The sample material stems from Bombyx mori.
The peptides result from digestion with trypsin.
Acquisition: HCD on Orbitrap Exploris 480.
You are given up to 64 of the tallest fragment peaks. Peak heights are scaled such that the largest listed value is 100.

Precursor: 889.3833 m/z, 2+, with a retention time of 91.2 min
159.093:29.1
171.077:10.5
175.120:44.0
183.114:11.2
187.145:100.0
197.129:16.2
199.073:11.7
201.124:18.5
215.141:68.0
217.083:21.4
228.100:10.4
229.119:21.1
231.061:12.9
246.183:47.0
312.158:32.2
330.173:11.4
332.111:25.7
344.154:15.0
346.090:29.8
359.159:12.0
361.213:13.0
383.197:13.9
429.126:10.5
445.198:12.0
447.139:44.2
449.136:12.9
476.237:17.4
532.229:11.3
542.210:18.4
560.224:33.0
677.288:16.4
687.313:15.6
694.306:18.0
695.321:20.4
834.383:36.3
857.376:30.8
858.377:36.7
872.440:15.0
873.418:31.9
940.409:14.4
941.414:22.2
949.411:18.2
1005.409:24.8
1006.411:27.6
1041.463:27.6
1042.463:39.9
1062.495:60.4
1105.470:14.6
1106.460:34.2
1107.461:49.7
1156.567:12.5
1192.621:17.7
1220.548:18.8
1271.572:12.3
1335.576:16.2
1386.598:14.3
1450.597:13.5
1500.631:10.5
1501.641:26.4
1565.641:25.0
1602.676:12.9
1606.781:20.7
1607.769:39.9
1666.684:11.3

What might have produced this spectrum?
ITDDDLTM[Oxidation]YW[Dioxidation]DDVK [90%]

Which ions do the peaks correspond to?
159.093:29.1 imm. W
171.077:10.5 ?
175.120:44.0 ?
183.114:11.2 ?
187.145:100.0 a2
197.129:16.2 b2-H2O
199.073:11.7 ?
201.124:18.5 ?
215.141:68.0 b2
217.083:21.4 ?
228.100:10.4 ?
229.119:21.1 ?
231.061:12.9 ?
246.183:47.0 y2
312.158:32.2 b3-H2O
330.173:11.4 b3
332.111:25.7 int TDD
344.154:15.0 ?
346.090:29.8 int DDD
359.159:12.0 ?
361.213:13.0 y3
383.197:13.9 ?
429.126:10.5 ?
445.198:12.0 b4
447.139:44.2 int TDDD
449.136:12.9 int W[Dioxidation]DD
476.237:17.4 y4
532.229:11.3 a5
542.210:18.4 b5-H2O
560.224:33.0 b5
677.288:16.4 y5-NH3
687.313:15.6 ?
694.306:18.0 y5
695.321:20.4 ?
834.383:36.3 ?
857.376:30.8 y6
858.377:36.7 ?
872.440:15.0 ?
873.418:31.9 ?
940.409:14.4 y7-CH4SO
941.414:22.2 ?
949.411:18.2 ?
1005.409:24.8 ?
1006.411:27.6 ?
1041.463:27.6 y8-CH4SO
1042.463:39.9 ?
1062.495:60.4 ?
1105.470:14.6 y8
1106.460:34.2 ?
1107.461:49.7 ?
1156.567:12.5 ?
1192.621:17.7 ?
1220.548:18.8 ?
1271.572:12.3 ?
1335.576:16.2 ?
1386.598:14.3 ?
1450.597:13.5 ?
1500.631:10.5 ?
1501.641:26.4 ?
1565.641:25.0 ?
1602.676:12.9 ?
1606.781:20.7 ?
1607.769:39.9 ?
1666.684:11.3 ?